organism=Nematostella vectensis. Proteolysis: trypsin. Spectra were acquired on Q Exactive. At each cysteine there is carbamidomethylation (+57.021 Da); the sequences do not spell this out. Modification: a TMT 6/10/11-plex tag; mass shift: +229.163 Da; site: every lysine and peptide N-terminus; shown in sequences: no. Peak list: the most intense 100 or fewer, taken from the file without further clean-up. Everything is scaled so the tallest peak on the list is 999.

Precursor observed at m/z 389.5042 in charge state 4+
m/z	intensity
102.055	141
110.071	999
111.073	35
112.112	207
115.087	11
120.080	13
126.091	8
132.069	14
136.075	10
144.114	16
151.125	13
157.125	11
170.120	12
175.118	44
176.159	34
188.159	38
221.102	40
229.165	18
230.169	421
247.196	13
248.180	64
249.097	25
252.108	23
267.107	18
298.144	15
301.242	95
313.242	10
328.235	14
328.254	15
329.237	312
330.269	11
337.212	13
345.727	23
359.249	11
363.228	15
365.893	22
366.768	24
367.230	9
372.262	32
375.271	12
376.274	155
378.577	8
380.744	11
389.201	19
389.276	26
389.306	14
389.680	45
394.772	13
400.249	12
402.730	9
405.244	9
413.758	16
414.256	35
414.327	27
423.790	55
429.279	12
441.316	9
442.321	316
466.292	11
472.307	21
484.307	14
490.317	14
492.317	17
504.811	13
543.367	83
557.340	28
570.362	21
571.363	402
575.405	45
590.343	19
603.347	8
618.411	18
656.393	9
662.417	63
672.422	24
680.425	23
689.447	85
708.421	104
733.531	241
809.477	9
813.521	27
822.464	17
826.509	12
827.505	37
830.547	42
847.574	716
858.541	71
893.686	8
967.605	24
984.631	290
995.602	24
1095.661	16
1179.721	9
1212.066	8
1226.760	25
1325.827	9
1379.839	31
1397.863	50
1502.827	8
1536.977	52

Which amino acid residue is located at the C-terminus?
Lysine (K)

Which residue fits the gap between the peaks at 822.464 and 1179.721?
It works out to 357.257, which fits lysine (K) with a TMT 6/10/11-plex tag (residue mass 357.258).

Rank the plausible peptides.
VLEHNKK
Confidence in the match: firm, 99%

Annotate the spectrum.
immonium E 102.055, immonium H 110.071, immonium H isotope 111.073, whole tag 230.169, internal EH-18 249.097, internal HN 252.108, internal EH 267.107, a(1) 301.242, b(1) 329.237, y(1)-17 359.249, y(1) 376.274, b(5)-18(2+) 402.730, a(2) 414.327, b(2) 442.321, internal NK 472.307, y(4)-17(2+) 484.307, a(3) 543.367, y(5)(2+) 557.340, b(3) 571.363, a(4) 680.425, b(4) 708.421, y(2) 733.531, b(5) 822.464, y(3)-17 830.547, y(3) 847.574, y(4)-17 967.605, y(4) 984.631, y(5)-18 1095.661, b(6) 1179.721, y(6) 1226.760

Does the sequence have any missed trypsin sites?
The chain stayed uncut after K6, which makes 1.

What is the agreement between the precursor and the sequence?
Expected m/z 389.5038; deviation +1.0 ppm.